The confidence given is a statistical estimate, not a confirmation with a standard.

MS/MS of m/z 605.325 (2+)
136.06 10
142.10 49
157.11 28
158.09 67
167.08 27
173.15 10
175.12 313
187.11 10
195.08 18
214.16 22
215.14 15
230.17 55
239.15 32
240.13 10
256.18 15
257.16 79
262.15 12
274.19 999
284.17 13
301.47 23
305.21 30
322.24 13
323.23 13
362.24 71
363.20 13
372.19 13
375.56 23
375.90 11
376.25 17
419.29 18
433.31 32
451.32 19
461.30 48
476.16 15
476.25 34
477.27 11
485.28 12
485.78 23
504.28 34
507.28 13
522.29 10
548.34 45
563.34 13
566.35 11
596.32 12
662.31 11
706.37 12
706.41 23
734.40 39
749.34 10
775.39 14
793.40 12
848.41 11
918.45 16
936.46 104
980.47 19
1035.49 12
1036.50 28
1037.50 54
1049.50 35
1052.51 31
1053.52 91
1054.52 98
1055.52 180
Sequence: (tmtpro)-GVSGESDVR (99%)
Elemental formula: C43[13C]7H85N13[15N]2O19
Intensity explained: 64%
Protein match: Proliferation marker protein Ki-67 (Mki67, E9PVX6)
Location: 3123-3131
Observed mass: 1208.635 Da
Stretches of unproven order: G4-E5, S6-D7
Interpreted peaks: 157.11: y1-H2O | 158.09: y1-NH3 | 175.12: y1 | 187.11: int(VS) | 256.18: y2-H2O | 257.16: y2-NH3 | 274.19: y2 | 305.21: cleaved tag | 362.24: b1 | 372.19: y3-NH3 | 433.31: a2 | 461.30: b2 | 476.25: y4 | 548.34: b3 | 596.32: parent-H2O^2 | 662.31: y6 | 706.41: a5 | 734.40: b5 | 749.34: y7 | 848.41: y8 | 918.45: b7-H2O | 936.46: b7

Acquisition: The sample was sourced from Mus musculus. Protease used: trypsin. Spectra were acquired by HCD fragmentation; the instrument was Q Exactive HF.